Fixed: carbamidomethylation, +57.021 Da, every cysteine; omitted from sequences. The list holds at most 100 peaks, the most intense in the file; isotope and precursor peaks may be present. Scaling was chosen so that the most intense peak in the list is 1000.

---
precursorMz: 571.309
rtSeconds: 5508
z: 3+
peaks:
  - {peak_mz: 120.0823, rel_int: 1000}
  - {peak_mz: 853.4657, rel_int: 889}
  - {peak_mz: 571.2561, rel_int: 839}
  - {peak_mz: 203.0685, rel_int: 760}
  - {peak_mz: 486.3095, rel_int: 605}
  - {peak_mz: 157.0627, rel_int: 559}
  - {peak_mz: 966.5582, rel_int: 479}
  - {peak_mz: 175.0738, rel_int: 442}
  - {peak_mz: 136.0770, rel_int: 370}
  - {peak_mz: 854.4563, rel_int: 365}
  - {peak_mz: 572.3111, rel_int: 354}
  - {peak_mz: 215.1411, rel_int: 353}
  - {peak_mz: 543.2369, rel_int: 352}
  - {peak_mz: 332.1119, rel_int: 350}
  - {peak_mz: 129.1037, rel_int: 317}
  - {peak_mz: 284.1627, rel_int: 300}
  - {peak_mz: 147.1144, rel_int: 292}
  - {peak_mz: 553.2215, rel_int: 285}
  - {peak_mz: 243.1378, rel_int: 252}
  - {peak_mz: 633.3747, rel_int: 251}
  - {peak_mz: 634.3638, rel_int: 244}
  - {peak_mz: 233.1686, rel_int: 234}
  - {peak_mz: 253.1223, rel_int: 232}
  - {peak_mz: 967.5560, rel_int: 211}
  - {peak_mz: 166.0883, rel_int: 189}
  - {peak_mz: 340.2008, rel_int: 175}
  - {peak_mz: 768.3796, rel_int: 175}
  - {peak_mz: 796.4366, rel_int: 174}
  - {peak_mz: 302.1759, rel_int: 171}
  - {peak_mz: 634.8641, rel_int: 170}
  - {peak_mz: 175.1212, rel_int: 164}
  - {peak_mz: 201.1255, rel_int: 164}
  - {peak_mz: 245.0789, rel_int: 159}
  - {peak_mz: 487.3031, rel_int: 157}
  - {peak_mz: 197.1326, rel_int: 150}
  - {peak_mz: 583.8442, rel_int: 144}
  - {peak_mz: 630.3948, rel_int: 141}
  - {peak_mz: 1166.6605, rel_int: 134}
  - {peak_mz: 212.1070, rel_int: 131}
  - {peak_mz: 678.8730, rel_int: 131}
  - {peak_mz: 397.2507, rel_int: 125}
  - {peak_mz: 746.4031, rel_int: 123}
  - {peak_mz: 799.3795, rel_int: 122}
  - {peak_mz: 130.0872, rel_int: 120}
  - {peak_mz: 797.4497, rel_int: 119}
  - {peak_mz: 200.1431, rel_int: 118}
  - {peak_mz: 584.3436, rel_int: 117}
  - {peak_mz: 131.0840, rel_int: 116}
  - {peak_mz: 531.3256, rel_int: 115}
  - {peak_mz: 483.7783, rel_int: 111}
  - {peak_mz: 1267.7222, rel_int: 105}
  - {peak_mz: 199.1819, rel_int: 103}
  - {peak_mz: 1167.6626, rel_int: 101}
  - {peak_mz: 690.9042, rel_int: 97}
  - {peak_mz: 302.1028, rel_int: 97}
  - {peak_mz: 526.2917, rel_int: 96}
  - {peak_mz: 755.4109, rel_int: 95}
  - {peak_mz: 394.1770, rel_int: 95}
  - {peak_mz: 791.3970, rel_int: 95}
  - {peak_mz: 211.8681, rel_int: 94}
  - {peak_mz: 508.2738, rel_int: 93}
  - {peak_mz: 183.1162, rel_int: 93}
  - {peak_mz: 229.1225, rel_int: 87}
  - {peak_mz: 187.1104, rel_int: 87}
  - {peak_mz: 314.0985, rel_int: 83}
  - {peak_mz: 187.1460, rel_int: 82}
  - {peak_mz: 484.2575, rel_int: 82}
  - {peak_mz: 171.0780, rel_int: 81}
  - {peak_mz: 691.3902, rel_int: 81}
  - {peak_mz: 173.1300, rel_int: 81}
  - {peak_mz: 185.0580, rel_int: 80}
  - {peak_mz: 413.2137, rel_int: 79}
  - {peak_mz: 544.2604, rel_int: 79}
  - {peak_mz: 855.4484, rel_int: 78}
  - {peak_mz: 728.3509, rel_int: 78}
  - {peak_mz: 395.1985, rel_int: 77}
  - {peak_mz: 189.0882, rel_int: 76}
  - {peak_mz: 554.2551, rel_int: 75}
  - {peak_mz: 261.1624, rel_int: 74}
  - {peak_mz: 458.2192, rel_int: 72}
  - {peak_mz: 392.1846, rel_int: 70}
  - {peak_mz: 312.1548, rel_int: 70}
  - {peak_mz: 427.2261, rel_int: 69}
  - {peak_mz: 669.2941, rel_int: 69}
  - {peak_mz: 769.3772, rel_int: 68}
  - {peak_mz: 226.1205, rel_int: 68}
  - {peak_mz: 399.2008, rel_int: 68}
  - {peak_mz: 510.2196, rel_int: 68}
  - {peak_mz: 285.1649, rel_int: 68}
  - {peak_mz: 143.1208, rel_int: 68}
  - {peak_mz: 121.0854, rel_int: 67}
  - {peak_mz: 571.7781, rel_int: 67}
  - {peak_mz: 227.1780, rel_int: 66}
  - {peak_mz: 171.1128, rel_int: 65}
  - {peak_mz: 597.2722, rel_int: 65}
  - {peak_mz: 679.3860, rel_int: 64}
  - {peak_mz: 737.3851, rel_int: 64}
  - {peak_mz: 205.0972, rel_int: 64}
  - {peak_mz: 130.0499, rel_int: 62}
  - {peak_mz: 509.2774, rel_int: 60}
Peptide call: SDELTSLLGYFPNKK (very high)
Chemical formula: C78H122N18O25
Calculated monoisotopic mass: 1710.8829 Da
From protein: DNA repair protein RAD50 (RAD50, Q92878)
Protein positions: 560-574
Stretches of unproven order: S1-D2, S6-L7, P12-K14
Peaks accounted for: 147.1144: y1, 486.3095: y4, 633.3747: y5, 796.4366: y6, 853.4657: y7, 966.5582: y8, 483.7783: y8++, 1166.6605: y10, 583.8442: y10++, 1267.7222: y11, 634.3638: y11++, 690.9042: y12++, 755.4109: y13++, 203.0685: b2, 332.1119: b3, 129.1037: y1-H2O, 130.0872: y1-NH3, 185.0580: b2-H2O, 314.0985: b3-H2O, 728.3509: b7-H2O, 175.0738: a2, 143.1208: internal LG-CO, 171.0780: internal TS-H2O, 171.1128: internal LG, 173.1300: internal SL-CO, 183.1162: internal SL-H2O, 187.1460: internal LT-CO, 189.0882: internal TS, 199.1819: internal LL-CO, 201.1255: internal SL, 212.1070: internal PN, 215.1411: internal LT, 227.1780: internal LL, 243.1378: internal EL, 245.0789: internal DE, 284.1627: internal LTS-H2O, 302.1759: internal LTS, 340.2008: internal PNK, 120.0823: imm(F), 136.0770: imm(Y), 121.0854: imm(F) isotope, 285.1649: internal LTS-H2O isotope, 584.3436: y10++ isotope, 634.8641: y11++ isotope, 967.5560: y8 isotope, 1167.6626: y10 isotope

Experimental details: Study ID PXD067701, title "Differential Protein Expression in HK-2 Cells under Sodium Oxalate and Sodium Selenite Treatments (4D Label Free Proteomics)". Material from Homo sapiens was analysed. The sample: strain: HK-2; material: cells. Digestion of the proteins employed trypsin. The fragmentation method was HCD, and the measurements were made on Q Exactive.